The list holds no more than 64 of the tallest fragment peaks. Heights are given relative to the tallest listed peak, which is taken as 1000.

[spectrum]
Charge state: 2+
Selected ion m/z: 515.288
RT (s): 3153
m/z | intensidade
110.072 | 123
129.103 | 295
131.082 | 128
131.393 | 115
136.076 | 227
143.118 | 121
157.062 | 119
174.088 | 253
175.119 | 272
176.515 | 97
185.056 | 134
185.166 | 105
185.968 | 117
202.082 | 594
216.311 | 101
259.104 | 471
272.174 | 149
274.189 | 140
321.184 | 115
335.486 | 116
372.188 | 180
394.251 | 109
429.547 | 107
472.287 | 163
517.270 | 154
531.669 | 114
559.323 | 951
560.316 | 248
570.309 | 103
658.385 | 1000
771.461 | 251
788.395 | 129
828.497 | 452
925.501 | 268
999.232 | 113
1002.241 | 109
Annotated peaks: 658.385 = y6; 559.323 = y5; 202.082 = b2; 259.104 = b3; 828.497 = y8; 175.119 = y1; 174.088 = a2; 771.461 = y7; 372.188 = b4; 472.287 = y4; 272.174 = y2; 185.056 = b2-NH3; 321.184 = y6-NH3(2+)
Call: NSGLVSVTPR
Match probability: 0.99
Runners-up: none found
Elemental formula: C43H76N14O15
Monoisotopic mass: 1028.5615 Da
Matched intensity: 60%
Bonds covered: 7 of 9
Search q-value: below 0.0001
Protein: Nuclear pore complex protein Nup133 (Nup133, Q8R0G9)
Protein positions: 466-475
Order not shown by the fragments: N1-S2, V7-T8

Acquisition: Sampled organism(s): Mus musculus. For digestion, trypsin was used. Acquisition: HCD on Orbitrap Exploris 480.